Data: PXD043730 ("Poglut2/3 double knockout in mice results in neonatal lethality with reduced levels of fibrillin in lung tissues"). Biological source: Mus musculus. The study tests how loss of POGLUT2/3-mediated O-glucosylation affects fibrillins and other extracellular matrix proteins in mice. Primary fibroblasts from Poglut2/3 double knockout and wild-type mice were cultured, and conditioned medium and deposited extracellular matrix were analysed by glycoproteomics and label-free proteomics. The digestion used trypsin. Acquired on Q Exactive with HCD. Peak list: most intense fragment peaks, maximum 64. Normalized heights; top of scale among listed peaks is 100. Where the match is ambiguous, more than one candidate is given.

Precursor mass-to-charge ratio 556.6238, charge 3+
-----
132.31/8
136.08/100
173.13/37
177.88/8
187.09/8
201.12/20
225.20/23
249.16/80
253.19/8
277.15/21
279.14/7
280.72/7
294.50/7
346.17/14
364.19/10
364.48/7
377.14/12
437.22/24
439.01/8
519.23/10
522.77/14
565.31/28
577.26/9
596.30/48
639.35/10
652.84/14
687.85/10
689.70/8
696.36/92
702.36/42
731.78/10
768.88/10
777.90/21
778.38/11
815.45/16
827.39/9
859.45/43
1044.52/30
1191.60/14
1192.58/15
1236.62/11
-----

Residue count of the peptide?
Length: 13 residues.

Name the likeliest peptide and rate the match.
LYSLFNDIHKFRD
Estimated confidence: confident, 99%

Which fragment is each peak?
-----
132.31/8 none
136.08/100 imm(Y)
173.13/37 internal SL-CO
177.88/8 none
187.09/8 none
201.12/20 internal SL
225.20/23 none
249.16/80 a2
253.19/8 none
277.15/21 b2
279.14/7 none
280.72/7 none
294.50/7 none
346.17/14 b3-H2O
364.19/10 b3
364.48/7 none
377.14/12 internal FND
437.22/24 y3
439.01/8 none
519.23/10 none
522.77/14 y8++
565.31/28 y4
577.26/9 none
596.30/48 y9++
639.35/10 none
652.84/14 y10++
687.85/10 y11-NH3++
689.70/8 none
696.36/92 y11++
702.36/42 y5
731.78/10 none
768.88/10 y12-H2O++
777.90/21 y12++
778.38/11 none
815.45/16 y6
827.39/9 none
859.45/43 none
1044.52/30 y8
1191.60/14 y9
1192.58/15 none
1236.62/11 none
-----

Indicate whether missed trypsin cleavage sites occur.
2 missed: after K10 and R12.

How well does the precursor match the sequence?
Expected m/z 556.6229; deviation +1.7 ppm.

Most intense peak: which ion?
m/z 136.08 is identified as imm(Y), representing the immonium ion of tyrosine.